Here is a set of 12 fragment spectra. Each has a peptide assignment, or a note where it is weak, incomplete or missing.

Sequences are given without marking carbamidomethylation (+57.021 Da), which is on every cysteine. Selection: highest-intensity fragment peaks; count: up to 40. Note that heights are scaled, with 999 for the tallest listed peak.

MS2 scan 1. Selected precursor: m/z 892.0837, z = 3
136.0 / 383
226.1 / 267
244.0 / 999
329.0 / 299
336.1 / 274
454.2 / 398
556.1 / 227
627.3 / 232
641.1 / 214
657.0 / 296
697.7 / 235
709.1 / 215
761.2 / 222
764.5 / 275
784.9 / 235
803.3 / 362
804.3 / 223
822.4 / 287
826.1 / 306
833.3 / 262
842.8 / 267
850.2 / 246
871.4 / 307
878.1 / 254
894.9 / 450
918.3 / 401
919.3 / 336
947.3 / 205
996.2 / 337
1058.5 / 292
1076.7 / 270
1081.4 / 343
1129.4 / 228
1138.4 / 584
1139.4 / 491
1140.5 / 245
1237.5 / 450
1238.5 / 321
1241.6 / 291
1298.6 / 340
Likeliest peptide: GSAQDGFATTVECIVGYDYGEPIPK, probability 0.90
Calculated monoisotopic mass: 2673.2268 Da | Backbone bonds with an ion: 7 of 24 | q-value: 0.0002 | Source protein: Nitrogenase iron-molybdenum cofactor biosynthesis protein NifE (nifEN, Q9KJL7) | Residues: 618-642 | Observed mass: 2673.229 Da
Interpreted peaks:
244.0 y2
1138.4 y10
1139.4 y10 M+1
1237.5 y11
918.3 y8
454.2 y4
136.0 imm. Y
803.3 y7
1081.4 y9
1238.5 y11 M+1
226.1 y2-H2O
804.3 y7 M+1

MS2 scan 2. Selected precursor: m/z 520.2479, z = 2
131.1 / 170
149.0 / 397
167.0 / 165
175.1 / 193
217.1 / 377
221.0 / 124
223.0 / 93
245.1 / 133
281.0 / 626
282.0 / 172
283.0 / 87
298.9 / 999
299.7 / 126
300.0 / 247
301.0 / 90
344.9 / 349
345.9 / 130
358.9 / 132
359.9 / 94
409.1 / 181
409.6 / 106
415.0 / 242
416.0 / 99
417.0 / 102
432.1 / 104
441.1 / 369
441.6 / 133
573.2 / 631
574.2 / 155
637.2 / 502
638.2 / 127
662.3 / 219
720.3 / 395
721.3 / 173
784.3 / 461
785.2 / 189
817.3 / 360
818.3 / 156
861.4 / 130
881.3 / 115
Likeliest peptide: SAPFSM(ox)IDR, probability 0.90
Calculated monoisotopic mass: 1038.4804 Da | Backbone bonds with an ion: 4 of 8 | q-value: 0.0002 | Source protein: UDP-sulfoquinovose synthase (Tery_0398, Q119G0) | Residues: 101-109 | Observed mass: 1038.481 Da
Interpreted peaks:
637.2 y5
784.3 y6
441.1 y7++
175.1 y1
785.2 y6 M+1
131.1 a2
638.2 y5 M+1
881.3 y7

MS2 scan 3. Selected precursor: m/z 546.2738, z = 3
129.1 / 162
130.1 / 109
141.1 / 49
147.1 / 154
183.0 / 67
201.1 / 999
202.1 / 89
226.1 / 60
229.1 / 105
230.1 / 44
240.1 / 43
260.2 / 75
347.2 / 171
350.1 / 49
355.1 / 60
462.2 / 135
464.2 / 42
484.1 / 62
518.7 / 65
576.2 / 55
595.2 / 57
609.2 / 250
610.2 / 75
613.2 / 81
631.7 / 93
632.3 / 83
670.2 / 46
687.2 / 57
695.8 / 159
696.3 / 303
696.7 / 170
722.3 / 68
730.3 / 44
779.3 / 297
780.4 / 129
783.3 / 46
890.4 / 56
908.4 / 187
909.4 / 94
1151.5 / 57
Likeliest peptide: DLQEDKEGLFDSIK, probability 0.99
Calculated monoisotopic mass: 1635.7992 Da | Backbone bonds with an ion: 11 of 13 | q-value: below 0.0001 | Source protein: Argininosuccinate lyase (argH, Q118A3) | Residues: 323-336 | Observed mass: 1635.800 Da
Interpreted peaks:
201.1 a2
779.3 y7
609.2 y5
908.4 y8
347.2 y3
695.8 y12-H2O++
147.1 y1
462.2 y4
780.4 y7 M+1
229.1 b2
909.4 y8 M+1
631.7 y11-H2O++
610.2 y5 M+1
260.2 y2
722.3 y6
518.7 y9++
1151.5 y10
890.4 y8-H2O
576.2 y10++

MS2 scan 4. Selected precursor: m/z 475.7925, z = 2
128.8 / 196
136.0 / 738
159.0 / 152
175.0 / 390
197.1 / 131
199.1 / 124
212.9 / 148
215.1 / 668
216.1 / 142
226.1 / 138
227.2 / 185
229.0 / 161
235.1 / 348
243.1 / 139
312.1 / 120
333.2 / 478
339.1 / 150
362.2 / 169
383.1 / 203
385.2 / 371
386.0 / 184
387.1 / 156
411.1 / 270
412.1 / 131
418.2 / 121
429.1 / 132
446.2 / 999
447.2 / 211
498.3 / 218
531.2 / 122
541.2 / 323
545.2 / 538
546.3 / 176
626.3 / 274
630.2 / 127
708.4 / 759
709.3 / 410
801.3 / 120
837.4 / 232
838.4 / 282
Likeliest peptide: LGGPQLPIR, probability 0.90
Calculated monoisotopic mass: 949.5709 Da | Backbone bonds with an ion: 6 of 8 | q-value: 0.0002 | Source protein: ABC-type phosphate transport system periplasmic component-like (Tery_1967, Q113V5) | Residues: 170-178 | Observed mass: 949.570 Da
Interpreted peaks:
175.0 y1
385.2 y3
626.3 y5
837.4 y8
498.3 y4
362.2 y6++

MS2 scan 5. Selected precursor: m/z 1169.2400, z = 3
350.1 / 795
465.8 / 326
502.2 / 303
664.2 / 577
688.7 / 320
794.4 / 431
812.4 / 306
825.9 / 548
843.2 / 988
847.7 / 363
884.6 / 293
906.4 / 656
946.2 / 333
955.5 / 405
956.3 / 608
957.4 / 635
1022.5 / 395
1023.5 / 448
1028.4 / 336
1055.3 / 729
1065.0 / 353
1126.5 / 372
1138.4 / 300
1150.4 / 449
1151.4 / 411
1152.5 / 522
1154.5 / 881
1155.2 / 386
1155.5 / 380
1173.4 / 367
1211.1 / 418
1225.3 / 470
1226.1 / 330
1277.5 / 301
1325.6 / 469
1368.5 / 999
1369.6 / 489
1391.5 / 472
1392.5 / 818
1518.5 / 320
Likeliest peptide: DREETPDLVVLTPTCTSSILQEDLENFVER, probability 0.90
Calculated monoisotopic mass: 3504.6930 Da | Backbone bonds with an ion: 9 of 29 | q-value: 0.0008 | Source protein: Light-independent protochlorophyllide reductase subunit B (chlB, Q10Y17) | Residues: 81-110 | Observed mass: 3504.698 Da
Interpreted peaks:
1368.5 b12
843.2 b7
1154.5 b10
1055.3 b9
906.4 y7
956.3 b8
664.2 y5
1369.6 b12 M+1
1391.5 y11
1150.4 y9
1151.4 y9 M+1

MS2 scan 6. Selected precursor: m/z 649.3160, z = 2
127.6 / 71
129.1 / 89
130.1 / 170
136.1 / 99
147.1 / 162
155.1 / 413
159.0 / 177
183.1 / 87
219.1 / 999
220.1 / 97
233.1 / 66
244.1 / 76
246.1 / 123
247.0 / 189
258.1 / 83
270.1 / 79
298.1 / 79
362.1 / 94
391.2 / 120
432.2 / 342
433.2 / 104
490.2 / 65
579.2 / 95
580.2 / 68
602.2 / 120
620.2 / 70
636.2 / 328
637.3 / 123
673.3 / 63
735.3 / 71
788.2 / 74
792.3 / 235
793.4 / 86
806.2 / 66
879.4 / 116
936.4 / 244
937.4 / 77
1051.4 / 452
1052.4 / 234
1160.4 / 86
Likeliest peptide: M(ox)VDGSGVGFWVK, probability 0.99
Calculated monoisotopic mass: 1296.6173 Da | Backbone bonds with an ion: 10 of 11 | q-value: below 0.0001 | Source protein: Cytochrome b6-f complex subunit PetP (Tery_1765, Q114P9) | Residues: 37-48 | Observed mass: 1296.617 Da
Interpreted peaks:
219.1 a2
1051.4 y10
432.2 y3
636.2 y5
936.4 y9
792.3 y7
1052.4 b10
247.0 b2
159.0 imm. W
147.1 y1
637.3 y5 M+1
246.1 y2
391.2 a4
879.4 y8
433.2 y3 M+1
579.2 y4
362.1 b3
129.1 y1-H2O
793.4 y7 M+1
937.4 y9 M+1
735.3 y6

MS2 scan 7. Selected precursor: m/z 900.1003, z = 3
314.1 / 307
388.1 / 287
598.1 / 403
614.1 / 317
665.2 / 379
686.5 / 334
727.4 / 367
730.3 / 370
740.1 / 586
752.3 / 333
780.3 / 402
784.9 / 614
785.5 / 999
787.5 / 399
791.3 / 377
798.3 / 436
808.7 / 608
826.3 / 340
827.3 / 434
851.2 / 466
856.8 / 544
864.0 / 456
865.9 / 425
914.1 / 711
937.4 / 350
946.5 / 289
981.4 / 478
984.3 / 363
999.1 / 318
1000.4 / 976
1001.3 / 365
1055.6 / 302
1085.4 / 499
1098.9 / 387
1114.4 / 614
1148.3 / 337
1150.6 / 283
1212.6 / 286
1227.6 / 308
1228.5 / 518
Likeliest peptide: IVAYM(ox)AWSDGQLAQEEVELM(ox)LNR, probability 0.60
Observed mass: 2697.279 Da
Interpreted peaks:
851.2 b7
665.2 b6
791.3 y6
1148.3 y9

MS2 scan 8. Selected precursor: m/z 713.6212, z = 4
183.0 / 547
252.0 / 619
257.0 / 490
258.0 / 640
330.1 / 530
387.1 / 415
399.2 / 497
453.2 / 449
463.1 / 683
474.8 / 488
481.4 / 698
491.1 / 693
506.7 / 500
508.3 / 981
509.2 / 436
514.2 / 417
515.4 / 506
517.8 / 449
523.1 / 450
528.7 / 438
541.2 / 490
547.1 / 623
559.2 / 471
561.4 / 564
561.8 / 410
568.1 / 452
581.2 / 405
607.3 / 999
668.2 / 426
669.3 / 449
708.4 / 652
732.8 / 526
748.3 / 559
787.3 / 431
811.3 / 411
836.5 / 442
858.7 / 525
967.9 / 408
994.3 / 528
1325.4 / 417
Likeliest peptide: TGVLFDDVAGVDEAKEELQEVVTFLK, probability 0.90
Calculated monoisotopic mass: 2850.4539 Da | Backbone bonds with an ion: 6 of 25 | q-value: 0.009 | Source protein: ATP-dependent zinc metalloprotease FtsH (ftsH, Q10W04) | Residues: 168-193 | Observed mass: 2850.456 Da
Interpreted peaks:
607.3 y5
508.3 y4
258.0 b3
748.3 b7
669.3 y18+++
509.2 y4 M+1
967.9 y17++

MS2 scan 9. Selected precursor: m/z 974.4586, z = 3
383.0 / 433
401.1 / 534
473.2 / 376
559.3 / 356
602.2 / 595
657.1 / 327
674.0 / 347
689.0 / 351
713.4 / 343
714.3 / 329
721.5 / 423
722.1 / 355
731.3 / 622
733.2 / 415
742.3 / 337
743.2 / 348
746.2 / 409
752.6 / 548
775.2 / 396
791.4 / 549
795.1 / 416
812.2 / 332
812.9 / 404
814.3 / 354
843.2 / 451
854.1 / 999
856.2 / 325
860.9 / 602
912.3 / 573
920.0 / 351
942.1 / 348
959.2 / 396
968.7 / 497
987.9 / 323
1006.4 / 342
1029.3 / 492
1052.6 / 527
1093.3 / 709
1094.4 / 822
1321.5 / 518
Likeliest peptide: AVTEVNQIGLGM(ox)DQQDISQM(ox)EEGLQR, probability 0.90
Calculated monoisotopic mass: 2920.3543 Da | Backbone bonds with an ion: 9 of 25 | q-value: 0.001 | Source protein: YcaO domain-containing protein (Tery_2355, Q112J9) | Residues: 631-656 | Observed mass: 2920.354 Da
Interpreted peaks:
1093.3 y9
731.3 y6
602.2 y5
912.3 b9
401.1 b4
1321.5 y11
968.7 precursor-H2O+++
473.2 y4
1006.4 y8
742.3 b7

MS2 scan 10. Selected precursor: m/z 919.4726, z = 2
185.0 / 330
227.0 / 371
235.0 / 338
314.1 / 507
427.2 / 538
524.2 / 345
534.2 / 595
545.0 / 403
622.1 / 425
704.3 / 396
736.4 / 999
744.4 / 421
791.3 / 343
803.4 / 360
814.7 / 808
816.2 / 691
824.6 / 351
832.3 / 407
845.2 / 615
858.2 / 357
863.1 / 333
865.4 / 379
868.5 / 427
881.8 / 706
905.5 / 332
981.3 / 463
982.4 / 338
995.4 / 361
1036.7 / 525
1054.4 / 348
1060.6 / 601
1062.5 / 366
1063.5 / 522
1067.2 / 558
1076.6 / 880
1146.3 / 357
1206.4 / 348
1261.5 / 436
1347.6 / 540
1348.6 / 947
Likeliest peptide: SPELSDM(ox)GTTVAVVIFR, probability 0.90
Calculated monoisotopic mass: 1836.9292 Da | Backbone bonds with an ion: 7 of 16 | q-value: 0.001 | Source protein: Protein serine/threonine phosphatases (Tery_3297, Q10ZB9) | Residues: 90-106 | Observed mass: 1836.931 Da
Interpreted peaks:
534.2 y4
427.2 b4
314.1 b3
704.3 y6
1062.5 y10
803.4 y7
185.0 b2

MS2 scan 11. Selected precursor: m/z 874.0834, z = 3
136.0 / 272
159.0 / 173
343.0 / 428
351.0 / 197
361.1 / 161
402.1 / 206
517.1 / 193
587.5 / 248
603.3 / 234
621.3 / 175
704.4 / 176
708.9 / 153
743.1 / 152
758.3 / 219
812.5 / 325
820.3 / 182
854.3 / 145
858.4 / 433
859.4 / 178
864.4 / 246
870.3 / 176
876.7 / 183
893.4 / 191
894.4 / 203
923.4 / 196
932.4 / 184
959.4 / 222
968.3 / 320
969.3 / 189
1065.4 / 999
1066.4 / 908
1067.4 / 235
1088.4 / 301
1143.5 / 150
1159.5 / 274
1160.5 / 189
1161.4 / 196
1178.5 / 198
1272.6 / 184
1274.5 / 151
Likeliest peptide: NM(ox)TEVLSNWSTYIPNSSYLTQR, probability 0.90
Calculated monoisotopic mass: 2619.2275 Da | Backbone bonds with an ion: 8 of 21 | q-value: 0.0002 | Source protein: AhpC/TSA antioxidant enzyme (Tery_4161, Q10X57) | Residues: 197-218 | Observed mass: 2619.228 Da
Interpreted peaks:
1065.4 y9
858.4 y14++
968.3 y8
1159.5 b20++
136.0 imm. Y
959.4 y16++
1178.5 y10
1161.4 y10-NH3 or b10-NH3
517.1 y4
969.3 y8 M+1
704.4 b6
159.0 imm. W
854.3 y7

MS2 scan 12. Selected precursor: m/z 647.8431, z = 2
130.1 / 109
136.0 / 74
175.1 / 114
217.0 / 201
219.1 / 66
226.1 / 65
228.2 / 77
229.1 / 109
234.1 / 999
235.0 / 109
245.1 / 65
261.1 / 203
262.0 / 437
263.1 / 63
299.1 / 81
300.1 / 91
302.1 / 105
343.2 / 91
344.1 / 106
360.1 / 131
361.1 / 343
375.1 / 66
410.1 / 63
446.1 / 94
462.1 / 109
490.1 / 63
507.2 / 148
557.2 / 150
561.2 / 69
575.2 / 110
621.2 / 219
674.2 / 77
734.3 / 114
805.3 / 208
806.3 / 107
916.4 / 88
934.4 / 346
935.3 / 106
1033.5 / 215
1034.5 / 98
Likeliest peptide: NFVEAINFVNK, probability 0.99
Calculated monoisotopic mass: 1293.6717 Da | Backbone bonds with an ion: 8 of 10 | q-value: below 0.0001 | Source protein: Putative pterin-4-alpha-carbinolamine dehydratase (Tery_1232, Q116J2) | Residues: 35-45 | Observed mass: 1293.672 Da
Interpreted peaks:
234.1 a2
262.0 b2
934.4 y8
361.1 b3
621.2 y5
1033.5 y9
805.3 y7
261.1 y2
507.2 y4
360.1 y3
734.3 y6
462.1 a4
806.3 y7 M+1
344.1 b3-NH3
343.2 b3-H2O or y3-NH3
916.4 y8-H2O
674.2 b6
561.2 b5
245.1 b2-NH3

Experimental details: The sample originates from Trichodesmium erythraeum IMS101. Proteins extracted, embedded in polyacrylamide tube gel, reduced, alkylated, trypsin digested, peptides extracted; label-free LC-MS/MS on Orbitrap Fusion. Sample conditions: strain: IMS101. Protease: trypsin. Measurements were performed with Orbitrap Fusion as the instrument. MS2 resolution: low (0.5 m/z tolerance).